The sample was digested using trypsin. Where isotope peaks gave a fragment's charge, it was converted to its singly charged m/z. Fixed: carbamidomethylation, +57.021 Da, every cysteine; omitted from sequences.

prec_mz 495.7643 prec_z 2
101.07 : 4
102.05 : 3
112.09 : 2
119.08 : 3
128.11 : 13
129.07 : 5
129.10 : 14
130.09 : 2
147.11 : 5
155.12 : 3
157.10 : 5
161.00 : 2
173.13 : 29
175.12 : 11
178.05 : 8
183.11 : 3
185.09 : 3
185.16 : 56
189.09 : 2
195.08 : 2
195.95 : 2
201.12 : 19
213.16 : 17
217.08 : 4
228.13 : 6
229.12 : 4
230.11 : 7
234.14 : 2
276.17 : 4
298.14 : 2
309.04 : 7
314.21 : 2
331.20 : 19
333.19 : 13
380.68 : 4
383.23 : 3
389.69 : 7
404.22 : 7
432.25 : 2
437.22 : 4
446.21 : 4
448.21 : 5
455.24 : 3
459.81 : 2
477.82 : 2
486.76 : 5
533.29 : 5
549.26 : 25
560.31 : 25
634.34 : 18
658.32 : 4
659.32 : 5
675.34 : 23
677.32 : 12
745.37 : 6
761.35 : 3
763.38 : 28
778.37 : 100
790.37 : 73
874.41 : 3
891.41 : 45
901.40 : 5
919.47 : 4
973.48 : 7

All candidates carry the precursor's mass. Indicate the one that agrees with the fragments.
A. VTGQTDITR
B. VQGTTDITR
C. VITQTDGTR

VITQTDGTR, candidate C.

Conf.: 99%
Fragment annotation:
101.07 → imm Q
112.09 → imm R-NH3
175.12 → y_1
185.16 → a_2
213.16 → b_2
276.17 → y_2
314.21 → b_3
333.19 → y_3
380.68 → y_7-H2O++
389.69 → y_7++
437.22 → y_8-H2O++
448.21 → y_4
486.76 → parent-H2O++
549.26 → y_5
659.32 → y_6-H2O
677.32 → y_6
778.37 → y_7